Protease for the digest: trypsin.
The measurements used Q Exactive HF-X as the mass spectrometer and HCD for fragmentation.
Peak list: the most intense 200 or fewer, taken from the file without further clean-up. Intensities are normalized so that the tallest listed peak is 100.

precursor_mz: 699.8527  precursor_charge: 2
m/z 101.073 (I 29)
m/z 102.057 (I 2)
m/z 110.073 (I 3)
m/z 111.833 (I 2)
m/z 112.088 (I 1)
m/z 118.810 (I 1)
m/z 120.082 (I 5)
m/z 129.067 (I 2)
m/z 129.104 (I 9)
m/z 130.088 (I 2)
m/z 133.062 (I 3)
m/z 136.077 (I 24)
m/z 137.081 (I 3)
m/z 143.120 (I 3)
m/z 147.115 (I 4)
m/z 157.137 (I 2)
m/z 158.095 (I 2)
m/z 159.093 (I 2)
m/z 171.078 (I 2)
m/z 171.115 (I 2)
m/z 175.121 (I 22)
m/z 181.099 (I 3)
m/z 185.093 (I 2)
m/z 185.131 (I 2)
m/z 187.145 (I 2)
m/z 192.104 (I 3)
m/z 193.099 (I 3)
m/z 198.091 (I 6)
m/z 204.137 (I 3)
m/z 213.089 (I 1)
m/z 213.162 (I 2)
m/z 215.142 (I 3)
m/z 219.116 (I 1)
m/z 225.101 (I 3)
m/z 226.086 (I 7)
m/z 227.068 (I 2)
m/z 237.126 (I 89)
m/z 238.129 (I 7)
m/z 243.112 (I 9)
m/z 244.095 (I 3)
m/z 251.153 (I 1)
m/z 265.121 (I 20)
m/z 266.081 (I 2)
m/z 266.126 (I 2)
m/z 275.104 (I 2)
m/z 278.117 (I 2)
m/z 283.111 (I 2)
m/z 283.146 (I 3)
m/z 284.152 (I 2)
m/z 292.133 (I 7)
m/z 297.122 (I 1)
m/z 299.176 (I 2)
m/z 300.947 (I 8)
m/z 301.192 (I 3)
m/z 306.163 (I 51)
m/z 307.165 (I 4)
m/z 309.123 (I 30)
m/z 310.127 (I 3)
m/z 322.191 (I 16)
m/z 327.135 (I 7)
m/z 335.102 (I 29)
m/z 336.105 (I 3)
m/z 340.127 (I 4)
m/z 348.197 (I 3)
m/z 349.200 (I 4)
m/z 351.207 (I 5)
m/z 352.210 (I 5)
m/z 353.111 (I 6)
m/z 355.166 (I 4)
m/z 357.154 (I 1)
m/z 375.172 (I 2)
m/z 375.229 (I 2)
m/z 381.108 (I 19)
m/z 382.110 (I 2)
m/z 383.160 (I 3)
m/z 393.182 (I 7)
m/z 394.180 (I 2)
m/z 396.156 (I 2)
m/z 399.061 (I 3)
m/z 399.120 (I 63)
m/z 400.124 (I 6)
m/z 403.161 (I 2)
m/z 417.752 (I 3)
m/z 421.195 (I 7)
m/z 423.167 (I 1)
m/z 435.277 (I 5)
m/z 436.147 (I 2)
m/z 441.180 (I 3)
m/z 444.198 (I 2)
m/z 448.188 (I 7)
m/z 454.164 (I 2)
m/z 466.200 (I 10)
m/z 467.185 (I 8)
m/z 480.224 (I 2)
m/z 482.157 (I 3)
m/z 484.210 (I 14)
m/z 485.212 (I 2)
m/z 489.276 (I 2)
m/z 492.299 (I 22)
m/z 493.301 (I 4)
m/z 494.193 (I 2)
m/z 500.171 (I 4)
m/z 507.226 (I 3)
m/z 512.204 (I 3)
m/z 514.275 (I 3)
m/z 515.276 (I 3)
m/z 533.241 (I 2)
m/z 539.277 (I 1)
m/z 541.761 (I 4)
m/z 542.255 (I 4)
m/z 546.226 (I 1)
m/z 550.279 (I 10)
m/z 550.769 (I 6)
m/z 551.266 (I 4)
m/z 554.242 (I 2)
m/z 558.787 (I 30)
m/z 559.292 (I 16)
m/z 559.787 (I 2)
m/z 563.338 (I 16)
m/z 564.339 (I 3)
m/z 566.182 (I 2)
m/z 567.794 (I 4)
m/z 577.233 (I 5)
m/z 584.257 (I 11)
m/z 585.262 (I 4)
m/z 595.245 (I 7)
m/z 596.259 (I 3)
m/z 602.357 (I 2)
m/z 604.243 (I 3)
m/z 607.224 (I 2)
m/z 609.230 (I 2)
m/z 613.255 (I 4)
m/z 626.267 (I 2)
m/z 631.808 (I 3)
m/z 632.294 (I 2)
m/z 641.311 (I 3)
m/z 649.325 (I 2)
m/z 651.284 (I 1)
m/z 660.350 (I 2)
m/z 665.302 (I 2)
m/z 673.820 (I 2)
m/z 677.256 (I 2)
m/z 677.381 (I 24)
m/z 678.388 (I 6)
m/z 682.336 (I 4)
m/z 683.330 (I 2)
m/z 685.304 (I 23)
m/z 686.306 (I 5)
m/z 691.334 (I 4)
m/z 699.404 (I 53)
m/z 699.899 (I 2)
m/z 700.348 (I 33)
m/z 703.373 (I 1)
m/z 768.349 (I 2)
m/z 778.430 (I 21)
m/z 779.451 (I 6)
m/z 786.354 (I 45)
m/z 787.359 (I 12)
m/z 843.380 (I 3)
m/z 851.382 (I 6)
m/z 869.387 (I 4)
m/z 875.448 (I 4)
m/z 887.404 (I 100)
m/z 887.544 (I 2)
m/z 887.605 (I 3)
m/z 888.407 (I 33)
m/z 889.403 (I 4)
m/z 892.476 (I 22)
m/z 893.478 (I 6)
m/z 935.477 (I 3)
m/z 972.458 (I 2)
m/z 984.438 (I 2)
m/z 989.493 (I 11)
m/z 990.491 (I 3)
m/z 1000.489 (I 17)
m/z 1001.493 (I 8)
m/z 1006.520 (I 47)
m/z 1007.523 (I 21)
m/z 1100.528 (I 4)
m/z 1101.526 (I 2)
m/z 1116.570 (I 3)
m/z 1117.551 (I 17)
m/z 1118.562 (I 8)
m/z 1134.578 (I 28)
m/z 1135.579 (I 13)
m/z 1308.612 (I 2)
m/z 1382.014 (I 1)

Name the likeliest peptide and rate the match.
TYQNNTNAGLFR
Assignment confidence: near certain, 99%

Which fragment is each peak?
175.121 → y_1
322.191 → y_2
435.277 → y_3
492.299 → y_4
563.338 → y_5
677.381 → y_6
778.430 → y_7
892.476 → y_8
1006.520 → y_9
1134.578 → y_10
567.794 → y_10(2+)
649.325 → y_11(2+)
265.121 → b_2
393.182 → b_3
507.226 → b_4
158.095 → y_1-NH3
660.350 → y_6-NH3
875.448 → y_8-NH3
989.493 → y_9-NH3
1116.570 → y_10-H2O
1117.551 → y_10-NH3
558.787 → y_10-H2O(2+)
375.172 → b_3-H2O
604.243 → b_5-NH3
237.126 → a_2
691.334 → p-NH3(2+)
243.112 → int NAG
357.154 → int QNN
101.073 → immonium Q
112.088 → immonium R-NH3
120.082 → immonium F
136.077 → immonium Y
137.081 → immonium Y iso1
238.129 → a_2 iso1
266.126 → b_2 iso1
493.301 → y_4 iso1
559.292 → y_10-H2O(2+) iso1
564.339 → y_5 iso1
678.388 → y_6 iso1
893.478 → y_8 iso1
990.491 → y_9-NH3 iso1
1007.523 → y_9 iso1
1118.562 → y_10-NH3 iso1
1135.579 → y_10 iso1

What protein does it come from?
ATP-dependent helicase/nuclease subunit A (addA, A0ABS7V3R5, Leuconostoc gelidum), residues 738 to 749 (shared; other genes: 1).

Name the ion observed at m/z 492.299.
m/z 492.299, ion y_4, the last 4 residues (GLFR), charge 1+.

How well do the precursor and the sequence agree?
Computed m/z 699.8417, giving +15.8 ppm error.

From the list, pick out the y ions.
y1, y2, y3, y4, y5, y6, y7, y8, y9, y10 and y11.